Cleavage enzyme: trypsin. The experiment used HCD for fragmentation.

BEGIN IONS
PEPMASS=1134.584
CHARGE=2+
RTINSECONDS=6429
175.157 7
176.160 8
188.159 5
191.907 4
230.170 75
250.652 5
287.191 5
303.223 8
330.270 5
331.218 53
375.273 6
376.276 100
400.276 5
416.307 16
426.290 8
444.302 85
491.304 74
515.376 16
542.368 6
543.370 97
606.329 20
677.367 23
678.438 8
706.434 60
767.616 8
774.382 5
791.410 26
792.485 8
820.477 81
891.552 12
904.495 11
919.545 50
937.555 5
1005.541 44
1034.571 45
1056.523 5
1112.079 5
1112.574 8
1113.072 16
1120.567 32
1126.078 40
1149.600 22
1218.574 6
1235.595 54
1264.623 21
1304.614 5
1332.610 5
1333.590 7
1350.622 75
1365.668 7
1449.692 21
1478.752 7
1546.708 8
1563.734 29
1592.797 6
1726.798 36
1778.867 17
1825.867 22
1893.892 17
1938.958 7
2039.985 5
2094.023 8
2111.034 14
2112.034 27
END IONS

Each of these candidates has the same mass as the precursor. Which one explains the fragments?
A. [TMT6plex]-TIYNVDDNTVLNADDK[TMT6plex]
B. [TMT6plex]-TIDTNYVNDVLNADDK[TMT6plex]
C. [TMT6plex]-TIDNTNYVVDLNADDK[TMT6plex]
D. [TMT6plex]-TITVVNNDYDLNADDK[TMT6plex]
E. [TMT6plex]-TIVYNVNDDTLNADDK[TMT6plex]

E.

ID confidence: 90%
Identified fragments: 376.276 = y_1 +K[TMT6plex], 491.304 = y_2 +D, 606.329 = y_3 +D, 677.367 = y_4 +A, 791.410 = y_5 +N, 904.495 = y_6 +L, 1005.541 = y_7 +T, 1120.567 = y_8 +D, 1235.595 = y_9 +D, 331.218 = b_1 +[TMT6plex]-T, 444.302 = b_2 +I, 543.370 = b_3 +V, 706.434 = b_4 +Y, 820.477 = b_5 +N, 919.545 = b_6 +V, 774.382 = y_5-NH3, 1218.574 = y_9-NH3, 1332.610 = y_10-NH3, 426.290 = b_2-H2O, 303.223 = a_1, 416.307 = a_2, 515.376 = a_3, 678.438 = a_4, 792.485 = a_5, 891.552 = a_6, 1126.078 = precursor-NH3^2+, 230.170 = intact tag